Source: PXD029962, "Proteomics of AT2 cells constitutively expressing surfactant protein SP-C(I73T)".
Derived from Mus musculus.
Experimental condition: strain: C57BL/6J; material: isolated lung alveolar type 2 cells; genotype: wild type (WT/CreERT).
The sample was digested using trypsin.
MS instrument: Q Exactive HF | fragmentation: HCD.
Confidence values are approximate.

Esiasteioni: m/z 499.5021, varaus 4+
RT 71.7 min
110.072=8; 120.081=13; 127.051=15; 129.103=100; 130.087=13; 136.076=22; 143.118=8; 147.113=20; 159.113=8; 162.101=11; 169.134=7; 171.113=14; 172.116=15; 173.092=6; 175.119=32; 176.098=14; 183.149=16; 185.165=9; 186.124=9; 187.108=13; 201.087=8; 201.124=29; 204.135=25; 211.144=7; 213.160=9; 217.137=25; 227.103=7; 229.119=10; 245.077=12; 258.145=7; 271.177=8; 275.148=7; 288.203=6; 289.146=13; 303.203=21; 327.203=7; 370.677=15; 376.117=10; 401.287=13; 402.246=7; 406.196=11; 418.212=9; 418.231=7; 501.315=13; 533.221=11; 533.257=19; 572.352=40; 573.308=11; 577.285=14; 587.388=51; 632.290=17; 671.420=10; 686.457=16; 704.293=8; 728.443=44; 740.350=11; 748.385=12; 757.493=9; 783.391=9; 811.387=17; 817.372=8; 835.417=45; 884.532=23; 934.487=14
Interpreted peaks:
147.113	y1
204.135	y2
303.203	y3
418.231	y4
533.257	y5
748.385	y7
835.417	y8
418.212	y8^2
934.487	y9
573.308	b5
129.103	y1-H2O
130.087	y1-NH3
186.124	y2-H2O
187.108	y2-NH3
217.137	a2
376.117	internal-MED
Putative peptide: MLKAEMEDLVSSKDDVGK
ID confidence: confident
Modifications: none
Theoretical neutral mass: 1993.9700 Da
Explained intensity: 34%
Backbone bonds with an ion: 9 of 17
Looks chimeric with: IGVGVAVLNR [z=2] - b2 171.113, y1 175.119, b4 327.203, y3 402.246, y4 501.315, y5 572.352, y6 671.420, y7 728.443, y9 884.532